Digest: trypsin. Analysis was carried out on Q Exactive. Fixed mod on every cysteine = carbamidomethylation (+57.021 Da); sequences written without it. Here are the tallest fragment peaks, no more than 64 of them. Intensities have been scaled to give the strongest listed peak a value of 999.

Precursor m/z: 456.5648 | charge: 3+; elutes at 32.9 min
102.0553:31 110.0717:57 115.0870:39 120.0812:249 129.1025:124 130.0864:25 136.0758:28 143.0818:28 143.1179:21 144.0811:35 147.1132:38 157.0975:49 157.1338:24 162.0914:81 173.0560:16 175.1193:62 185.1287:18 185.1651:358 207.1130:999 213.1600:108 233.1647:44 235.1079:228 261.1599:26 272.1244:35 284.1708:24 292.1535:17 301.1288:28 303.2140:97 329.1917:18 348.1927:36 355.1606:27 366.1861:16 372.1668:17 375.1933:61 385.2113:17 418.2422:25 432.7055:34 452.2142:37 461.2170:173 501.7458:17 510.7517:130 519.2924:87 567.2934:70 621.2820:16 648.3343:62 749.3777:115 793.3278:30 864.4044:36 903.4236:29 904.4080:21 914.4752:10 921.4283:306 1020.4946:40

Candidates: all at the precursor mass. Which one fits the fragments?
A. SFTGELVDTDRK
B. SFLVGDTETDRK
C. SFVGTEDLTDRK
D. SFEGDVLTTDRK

Answer B: SFLVGDTETDRK. Matched b and y ion counts: 6 for A, 16 for B, 7 for C and 6 for D.

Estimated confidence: 99%
Explained peaks: 102.06 (imm. E) | 120.08 (imm. F) | 129.10 (y1-H2O+) | 130.09 (y1-NH3+) | 147.11 (y1+) | 157.10 (VG internal) | 173.06 (GD internal) | 185.17 (LV-CO internal) | 207.11 (a2+) | 213.16 (LV internal) | 233.16 (FL-CO internal) | 235.11 (b2+) | 261.16 (FL internal) | 272.12 (VGD internal) | 303.21 (y2+) | 348.19 (b3+) | 366.19 (y6-H2O++) | 375.19 (y6++) | 385.21 (LVGD internal) | 418.24 (y3+) | 432.71 (y7++) | 452.21 (y8-H2O++) | 461.22 (y8++) | 501.75 (y9-H2O++) | 510.75 (y9++) | 519.29 (y4+) | 567.29 (y10++) | 648.33 (y5+) | 749.38 (y6+) | 864.40 (y7+) | 903.42 (y8-H2O+) | 904.41 (y8-NH3+) | 921.43 (y8+) | 1020.49 (y9+)